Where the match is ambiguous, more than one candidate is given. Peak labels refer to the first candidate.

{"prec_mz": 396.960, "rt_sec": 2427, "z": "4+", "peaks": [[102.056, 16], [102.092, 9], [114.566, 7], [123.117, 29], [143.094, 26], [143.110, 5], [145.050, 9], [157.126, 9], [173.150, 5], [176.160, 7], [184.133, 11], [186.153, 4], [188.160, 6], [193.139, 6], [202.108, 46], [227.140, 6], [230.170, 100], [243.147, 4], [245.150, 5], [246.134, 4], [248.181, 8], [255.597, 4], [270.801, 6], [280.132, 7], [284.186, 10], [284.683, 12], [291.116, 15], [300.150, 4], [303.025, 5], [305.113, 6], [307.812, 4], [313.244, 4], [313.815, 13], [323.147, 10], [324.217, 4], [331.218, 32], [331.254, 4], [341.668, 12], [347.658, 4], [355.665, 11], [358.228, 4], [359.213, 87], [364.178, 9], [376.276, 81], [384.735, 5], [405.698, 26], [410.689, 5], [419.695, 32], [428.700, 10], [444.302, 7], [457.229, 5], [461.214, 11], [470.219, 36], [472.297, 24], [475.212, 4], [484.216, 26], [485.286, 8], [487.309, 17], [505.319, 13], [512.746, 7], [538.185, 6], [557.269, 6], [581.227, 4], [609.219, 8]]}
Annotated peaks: 376.276 (y1 +K(tmt)); 505.319 (y2 +E); 557.269 (y7^2); 359.213 (b1 +(tmt)-E); 472.297 (b2 +L); 487.309 (y2-H2O); 512.746 (y6-H2O^2); 331.218 (a1); 444.302 (a2); 538.185 (internal-E(ca)QEL); 102.056 (imm. E); 230.170 (intact tag)
Peptide: (tmt)-ELAEQELEK(tmt) with a calcium ion in place of two protons (+37.947 Da); the site is not settled
Reliability: 90%
Source protein: Plectin (Plec, Q9QXS1); Residues: 1833-1841; Species: Mus musculus; Observed mass: 1583.811 Da

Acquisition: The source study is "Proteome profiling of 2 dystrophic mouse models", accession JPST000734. Organism: Mus musculus. Sample conditions: strain: C57BL/6 background; material: tibialis anterior muscle; health: mixed: healthy and Duchenne muscular dystrophy models; time: 16 weeks of age; multiplexed genotypes: wild type, mdx, mdx52 (3 mice each); fraction: IEF fraction 24. The digestion used trypsin. Run on Q Exactive, fragmented with HCD.